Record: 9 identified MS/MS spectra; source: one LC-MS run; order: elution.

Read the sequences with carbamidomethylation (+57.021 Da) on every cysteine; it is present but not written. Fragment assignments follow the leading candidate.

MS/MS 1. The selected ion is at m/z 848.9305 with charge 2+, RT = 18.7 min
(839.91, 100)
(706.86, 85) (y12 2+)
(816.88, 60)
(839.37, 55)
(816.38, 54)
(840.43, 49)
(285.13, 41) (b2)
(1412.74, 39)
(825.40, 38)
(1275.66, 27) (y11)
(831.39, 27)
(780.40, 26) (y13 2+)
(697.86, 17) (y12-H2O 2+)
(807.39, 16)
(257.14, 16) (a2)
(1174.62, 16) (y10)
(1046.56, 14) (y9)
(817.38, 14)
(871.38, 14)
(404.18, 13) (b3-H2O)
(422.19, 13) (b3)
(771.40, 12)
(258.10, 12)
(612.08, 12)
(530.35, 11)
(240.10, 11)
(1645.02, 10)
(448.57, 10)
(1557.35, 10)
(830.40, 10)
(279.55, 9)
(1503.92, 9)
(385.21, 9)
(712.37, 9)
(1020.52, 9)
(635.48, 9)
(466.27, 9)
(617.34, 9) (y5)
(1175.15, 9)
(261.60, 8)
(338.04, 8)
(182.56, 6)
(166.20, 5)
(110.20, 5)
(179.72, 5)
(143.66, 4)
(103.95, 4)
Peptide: HFHTQTQSLQQSVR
Conf.: 90%
Alternatives: -
Monoisotopic mass: 1695.8441 Da; Explained intensity: 29%; Cleavages seen: 6 of 13; Order taken from the database: T6-L9, Q10-R14

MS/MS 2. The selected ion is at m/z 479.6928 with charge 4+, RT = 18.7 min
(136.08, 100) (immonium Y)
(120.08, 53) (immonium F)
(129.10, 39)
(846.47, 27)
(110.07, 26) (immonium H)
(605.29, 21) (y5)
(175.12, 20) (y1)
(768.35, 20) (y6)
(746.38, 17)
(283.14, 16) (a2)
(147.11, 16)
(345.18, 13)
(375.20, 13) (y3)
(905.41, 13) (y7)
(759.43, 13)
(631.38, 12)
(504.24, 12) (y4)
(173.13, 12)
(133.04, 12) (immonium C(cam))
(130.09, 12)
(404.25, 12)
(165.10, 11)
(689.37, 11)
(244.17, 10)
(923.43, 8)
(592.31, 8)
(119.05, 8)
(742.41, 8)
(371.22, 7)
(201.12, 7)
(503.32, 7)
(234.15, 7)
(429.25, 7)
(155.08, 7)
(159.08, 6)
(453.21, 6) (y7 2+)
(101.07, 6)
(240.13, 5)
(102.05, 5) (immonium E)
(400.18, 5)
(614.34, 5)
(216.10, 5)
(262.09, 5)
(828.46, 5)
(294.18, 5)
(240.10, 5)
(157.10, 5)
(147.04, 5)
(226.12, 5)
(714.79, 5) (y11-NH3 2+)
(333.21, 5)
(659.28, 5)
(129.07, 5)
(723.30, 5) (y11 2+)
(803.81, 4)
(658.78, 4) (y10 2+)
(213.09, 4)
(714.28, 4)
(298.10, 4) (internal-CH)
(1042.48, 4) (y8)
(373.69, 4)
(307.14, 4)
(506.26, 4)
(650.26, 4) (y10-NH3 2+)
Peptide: YFCENCHHYTEAER
Conf.: 99%
Alternatives: -
Monoisotopic mass: 1914.7414 Da; Explained intensity: 47%; Cleavages seen: 9 of 13; Order taken from the database: Y1-C3, N5-C6, A12-E13

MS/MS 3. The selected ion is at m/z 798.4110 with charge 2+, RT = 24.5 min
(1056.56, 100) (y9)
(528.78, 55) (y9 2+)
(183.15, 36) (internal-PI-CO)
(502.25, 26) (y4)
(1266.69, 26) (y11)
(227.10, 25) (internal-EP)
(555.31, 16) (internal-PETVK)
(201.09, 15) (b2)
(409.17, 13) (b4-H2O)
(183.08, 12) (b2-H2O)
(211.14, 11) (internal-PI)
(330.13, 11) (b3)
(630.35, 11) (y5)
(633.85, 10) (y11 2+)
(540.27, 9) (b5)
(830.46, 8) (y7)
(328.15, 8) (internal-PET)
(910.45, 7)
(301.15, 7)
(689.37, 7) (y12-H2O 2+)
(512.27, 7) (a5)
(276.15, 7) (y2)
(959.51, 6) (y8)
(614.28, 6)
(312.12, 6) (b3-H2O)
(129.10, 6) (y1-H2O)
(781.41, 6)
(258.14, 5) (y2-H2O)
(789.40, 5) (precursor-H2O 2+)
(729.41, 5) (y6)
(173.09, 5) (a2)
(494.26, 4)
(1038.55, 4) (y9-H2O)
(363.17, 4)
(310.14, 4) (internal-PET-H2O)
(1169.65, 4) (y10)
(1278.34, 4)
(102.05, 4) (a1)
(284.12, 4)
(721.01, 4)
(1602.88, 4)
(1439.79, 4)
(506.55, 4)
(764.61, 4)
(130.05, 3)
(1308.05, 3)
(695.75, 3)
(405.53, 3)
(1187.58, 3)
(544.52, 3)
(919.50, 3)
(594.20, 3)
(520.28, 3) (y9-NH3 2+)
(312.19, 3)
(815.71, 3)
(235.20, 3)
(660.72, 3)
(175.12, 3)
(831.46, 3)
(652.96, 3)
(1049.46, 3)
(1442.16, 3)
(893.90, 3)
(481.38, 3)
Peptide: EAEPIPETVKPEEK
Conf.: 99%
Alternatives: -
Monoisotopic mass: 1594.8090 Da; Explained intensity: 79%; Cleavages seen: 10 of 13; Order taken from the database: E1-A2, P11-E12, E13-K14

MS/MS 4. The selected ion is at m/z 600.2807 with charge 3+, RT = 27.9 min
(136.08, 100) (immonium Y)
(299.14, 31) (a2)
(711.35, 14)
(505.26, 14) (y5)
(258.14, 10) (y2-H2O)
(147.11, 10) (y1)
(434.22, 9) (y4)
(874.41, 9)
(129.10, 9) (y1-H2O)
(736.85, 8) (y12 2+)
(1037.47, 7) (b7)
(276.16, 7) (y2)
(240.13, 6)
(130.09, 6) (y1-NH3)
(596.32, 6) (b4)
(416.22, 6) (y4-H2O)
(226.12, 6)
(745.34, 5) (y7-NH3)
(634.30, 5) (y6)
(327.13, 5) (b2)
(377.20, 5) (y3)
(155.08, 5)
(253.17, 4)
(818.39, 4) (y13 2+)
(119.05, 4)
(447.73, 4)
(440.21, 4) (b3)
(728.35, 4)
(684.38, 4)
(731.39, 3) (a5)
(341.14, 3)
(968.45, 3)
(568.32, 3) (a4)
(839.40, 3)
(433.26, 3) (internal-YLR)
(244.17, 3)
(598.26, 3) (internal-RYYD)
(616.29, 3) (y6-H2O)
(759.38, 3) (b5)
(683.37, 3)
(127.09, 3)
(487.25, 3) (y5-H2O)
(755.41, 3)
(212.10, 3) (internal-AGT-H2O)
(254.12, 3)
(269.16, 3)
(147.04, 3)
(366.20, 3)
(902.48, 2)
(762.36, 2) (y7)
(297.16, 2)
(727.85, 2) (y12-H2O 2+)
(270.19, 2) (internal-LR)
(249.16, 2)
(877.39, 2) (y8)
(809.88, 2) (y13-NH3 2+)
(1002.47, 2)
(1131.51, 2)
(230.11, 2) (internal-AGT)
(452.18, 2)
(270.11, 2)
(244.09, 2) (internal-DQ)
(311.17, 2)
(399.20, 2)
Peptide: YYLRYYDQEAGTEK
Conf.: 99%
Alternatives: -
Monoisotopic mass: 1797.8210 Da; Explained intensity: 73%; Cleavages seen: 13 of 13; Order taken from the database: none

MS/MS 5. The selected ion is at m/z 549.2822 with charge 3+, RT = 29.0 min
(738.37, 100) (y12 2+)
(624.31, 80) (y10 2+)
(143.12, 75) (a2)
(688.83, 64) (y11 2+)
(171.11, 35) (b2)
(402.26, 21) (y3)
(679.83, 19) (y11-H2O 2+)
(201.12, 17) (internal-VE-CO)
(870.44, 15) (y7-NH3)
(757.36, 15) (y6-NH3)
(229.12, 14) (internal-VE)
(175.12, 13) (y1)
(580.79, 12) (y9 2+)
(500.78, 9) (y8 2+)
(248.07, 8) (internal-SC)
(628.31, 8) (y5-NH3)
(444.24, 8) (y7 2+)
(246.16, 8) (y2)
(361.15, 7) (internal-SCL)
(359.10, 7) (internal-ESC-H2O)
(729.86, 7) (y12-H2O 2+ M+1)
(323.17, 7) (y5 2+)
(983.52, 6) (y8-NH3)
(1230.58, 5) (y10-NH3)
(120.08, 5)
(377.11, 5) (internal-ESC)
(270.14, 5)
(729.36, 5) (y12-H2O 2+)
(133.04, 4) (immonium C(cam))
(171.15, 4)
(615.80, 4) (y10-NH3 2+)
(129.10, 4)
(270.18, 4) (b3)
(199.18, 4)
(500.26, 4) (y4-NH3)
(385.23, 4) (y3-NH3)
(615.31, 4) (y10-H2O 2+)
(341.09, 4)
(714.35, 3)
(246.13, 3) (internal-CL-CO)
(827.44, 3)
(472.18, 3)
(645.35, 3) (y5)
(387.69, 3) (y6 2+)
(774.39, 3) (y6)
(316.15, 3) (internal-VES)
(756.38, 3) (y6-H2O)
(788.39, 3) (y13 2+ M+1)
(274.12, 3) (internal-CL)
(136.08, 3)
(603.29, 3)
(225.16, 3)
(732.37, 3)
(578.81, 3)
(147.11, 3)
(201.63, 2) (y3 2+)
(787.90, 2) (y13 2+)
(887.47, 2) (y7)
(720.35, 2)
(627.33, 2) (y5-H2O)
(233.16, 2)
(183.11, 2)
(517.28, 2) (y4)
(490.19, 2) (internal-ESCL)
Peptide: AVVESCLLEQDRAR
Conf.: 99%
Alternatives: -
Monoisotopic mass: 1644.8254 Da; Explained intensity: 92%; Cleavages seen: 13 of 13; Order taken from the database: none

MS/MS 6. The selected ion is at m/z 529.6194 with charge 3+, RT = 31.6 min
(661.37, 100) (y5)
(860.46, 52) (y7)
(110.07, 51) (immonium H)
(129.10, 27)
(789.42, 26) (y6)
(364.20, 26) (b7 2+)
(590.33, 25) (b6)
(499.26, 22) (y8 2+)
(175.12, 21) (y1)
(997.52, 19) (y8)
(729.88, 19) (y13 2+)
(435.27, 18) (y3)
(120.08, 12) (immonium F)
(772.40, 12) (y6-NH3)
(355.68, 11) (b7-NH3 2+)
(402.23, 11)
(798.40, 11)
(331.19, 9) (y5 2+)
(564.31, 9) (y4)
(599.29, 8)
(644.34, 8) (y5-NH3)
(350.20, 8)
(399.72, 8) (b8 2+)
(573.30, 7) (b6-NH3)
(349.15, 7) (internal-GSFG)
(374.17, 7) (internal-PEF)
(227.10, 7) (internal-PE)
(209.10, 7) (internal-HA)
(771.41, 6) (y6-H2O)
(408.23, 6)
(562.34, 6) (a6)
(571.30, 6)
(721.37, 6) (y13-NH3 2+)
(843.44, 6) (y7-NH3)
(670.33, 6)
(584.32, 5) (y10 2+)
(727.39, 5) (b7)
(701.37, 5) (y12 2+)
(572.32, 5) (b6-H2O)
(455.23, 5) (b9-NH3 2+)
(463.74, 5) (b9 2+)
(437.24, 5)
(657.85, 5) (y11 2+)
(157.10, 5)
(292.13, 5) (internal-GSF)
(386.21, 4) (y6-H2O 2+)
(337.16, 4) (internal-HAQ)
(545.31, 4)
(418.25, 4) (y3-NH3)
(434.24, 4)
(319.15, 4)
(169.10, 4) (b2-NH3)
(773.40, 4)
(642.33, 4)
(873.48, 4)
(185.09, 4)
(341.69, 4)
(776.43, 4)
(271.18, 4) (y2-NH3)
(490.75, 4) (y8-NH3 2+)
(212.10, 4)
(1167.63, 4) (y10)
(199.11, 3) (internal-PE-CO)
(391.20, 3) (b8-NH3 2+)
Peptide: KGSFGLHAQPEFLR
Conf.: 99%
Alternatives: -
Monoisotopic mass: 1585.8365 Da; Explained intensity: 82%; Cleavages seen: 11 of 13; Order taken from the database: G5-L6, F12-L13

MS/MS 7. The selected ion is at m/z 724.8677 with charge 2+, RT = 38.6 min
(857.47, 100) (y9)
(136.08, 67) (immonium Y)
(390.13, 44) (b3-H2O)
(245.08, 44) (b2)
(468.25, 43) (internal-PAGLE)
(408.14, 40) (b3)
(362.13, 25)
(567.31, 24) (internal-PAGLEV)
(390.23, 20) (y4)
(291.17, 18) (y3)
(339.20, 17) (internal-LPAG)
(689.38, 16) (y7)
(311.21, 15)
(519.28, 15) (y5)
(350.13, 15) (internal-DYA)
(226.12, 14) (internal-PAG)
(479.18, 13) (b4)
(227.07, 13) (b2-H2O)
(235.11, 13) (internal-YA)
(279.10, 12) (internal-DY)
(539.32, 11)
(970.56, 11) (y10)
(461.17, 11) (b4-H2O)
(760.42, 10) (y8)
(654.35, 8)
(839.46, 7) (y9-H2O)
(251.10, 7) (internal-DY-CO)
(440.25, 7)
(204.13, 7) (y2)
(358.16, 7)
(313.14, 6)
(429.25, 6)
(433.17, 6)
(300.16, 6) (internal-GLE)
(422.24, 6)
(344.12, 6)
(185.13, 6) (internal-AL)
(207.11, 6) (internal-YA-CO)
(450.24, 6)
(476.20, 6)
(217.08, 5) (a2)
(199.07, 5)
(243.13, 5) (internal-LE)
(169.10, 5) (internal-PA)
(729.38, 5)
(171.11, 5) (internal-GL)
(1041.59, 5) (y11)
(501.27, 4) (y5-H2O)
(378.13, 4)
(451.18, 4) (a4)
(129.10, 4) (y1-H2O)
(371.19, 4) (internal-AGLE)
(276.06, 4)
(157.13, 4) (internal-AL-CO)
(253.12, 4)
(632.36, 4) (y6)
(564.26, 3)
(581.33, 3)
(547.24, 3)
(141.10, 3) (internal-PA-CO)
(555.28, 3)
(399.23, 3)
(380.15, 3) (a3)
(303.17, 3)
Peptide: EDYALPAGLEVSGK
Conf.: 99%
Alternatives: -
Monoisotopic mass: 1447.7195 Da; Explained intensity: 81%; Cleavages seen: 11 of 13; Order taken from the database: E1-D2, G13-K14

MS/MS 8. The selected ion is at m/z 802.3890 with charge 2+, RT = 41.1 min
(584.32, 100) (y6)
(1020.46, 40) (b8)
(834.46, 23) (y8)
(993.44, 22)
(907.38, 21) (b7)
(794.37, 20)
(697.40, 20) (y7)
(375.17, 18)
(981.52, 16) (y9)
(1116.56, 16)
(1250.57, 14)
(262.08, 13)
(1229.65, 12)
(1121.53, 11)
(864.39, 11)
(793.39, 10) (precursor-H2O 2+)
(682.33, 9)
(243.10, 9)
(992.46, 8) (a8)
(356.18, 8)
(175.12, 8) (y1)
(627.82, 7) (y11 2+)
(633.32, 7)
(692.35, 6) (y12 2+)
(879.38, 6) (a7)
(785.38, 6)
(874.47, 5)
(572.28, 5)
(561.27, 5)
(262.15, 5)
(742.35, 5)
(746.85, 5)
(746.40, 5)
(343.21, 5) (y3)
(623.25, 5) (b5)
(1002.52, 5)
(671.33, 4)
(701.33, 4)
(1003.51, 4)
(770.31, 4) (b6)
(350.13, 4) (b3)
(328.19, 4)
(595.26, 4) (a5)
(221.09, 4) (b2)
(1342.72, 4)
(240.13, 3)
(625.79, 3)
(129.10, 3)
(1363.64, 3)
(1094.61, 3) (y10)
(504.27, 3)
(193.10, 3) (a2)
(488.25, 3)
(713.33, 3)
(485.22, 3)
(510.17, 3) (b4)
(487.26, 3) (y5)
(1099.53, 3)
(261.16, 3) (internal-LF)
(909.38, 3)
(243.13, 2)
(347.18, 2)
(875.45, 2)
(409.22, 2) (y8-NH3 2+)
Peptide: GYECLFHIPGSPAR
Conf.: 99%
Alternatives: -
Monoisotopic mass: 1602.7613 Da; Explained intensity: 53%; Cleavages seen: 10 of 13; Order taken from the database: G1-Y2, G10-S11, P12-A13

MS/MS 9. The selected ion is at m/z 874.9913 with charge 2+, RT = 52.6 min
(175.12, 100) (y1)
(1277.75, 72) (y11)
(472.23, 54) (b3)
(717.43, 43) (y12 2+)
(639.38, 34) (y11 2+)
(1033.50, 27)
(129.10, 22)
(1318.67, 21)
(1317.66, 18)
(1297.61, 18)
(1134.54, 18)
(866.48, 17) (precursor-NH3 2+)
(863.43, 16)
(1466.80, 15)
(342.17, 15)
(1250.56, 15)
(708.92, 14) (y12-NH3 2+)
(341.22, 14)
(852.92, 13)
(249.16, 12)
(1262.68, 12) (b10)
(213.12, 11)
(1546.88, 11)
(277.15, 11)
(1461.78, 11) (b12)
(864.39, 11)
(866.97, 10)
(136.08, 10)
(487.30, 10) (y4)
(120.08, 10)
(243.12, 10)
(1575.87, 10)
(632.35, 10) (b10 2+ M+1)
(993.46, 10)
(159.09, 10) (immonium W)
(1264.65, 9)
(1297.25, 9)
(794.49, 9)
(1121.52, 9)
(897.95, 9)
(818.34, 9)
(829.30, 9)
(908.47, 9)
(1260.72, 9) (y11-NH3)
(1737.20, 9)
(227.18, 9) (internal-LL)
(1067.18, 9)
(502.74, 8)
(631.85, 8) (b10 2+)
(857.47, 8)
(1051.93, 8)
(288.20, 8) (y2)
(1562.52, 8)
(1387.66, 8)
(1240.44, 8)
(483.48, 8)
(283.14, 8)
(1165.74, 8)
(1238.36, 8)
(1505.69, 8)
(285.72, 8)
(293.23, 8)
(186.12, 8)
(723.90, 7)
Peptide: WERPPLQLLEQALR
Conf.: 90%
Alternatives: -
Monoisotopic mass: 1747.9733 Da; Explained intensity: 44%; Cleavages seen: 5 of 13; Order taken from the database: W1-E2, P4-E10, Q11-A12

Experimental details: Recorded for this sample: run type: standard. Fragmentation by HCD. The sample consists of synthetic peptides.